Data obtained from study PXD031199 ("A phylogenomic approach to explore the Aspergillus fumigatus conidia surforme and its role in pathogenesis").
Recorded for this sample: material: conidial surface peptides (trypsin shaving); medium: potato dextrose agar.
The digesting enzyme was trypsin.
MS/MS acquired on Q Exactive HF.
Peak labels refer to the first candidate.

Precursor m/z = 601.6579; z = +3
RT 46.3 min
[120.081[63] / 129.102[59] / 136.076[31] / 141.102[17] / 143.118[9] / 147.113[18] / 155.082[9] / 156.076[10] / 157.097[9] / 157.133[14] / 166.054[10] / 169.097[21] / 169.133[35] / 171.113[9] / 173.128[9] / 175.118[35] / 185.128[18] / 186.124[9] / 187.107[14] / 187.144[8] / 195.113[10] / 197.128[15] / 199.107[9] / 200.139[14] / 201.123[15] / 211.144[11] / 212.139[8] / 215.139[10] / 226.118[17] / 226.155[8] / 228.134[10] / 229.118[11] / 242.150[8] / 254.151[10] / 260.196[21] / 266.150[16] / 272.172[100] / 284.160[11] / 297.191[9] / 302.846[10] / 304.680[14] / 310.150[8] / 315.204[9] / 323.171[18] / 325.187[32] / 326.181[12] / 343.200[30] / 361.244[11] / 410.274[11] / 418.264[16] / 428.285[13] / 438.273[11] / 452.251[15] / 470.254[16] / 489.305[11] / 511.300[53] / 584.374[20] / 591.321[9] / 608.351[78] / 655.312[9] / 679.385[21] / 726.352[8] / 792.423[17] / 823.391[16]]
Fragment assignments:
  175.118 y1
  511.300 y5
  608.351 y6
  304.680 y6^2
  679.385 y7
  211.144 b2
  470.254 b5
  792.423 b8
  326.181 y3-17
  591.321 y6-17
  452.251 b5-18
  266.150 internal APP
  323.171 internal PPQ
  120.081 Imm-F
Top hit: IPSATPPQFGQAPPAPAR, probability 90%
Modified residues: none; Elemental formula: C82H127N23O23; Precursor error: +2.4 ppm; Share of listed intensity explained: 32%; Cleavages seen: 7 of 17; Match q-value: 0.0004; Order not shown by the fragments: I1-P2, S3-T5, P6-Q8, F9-Q11, P14-A17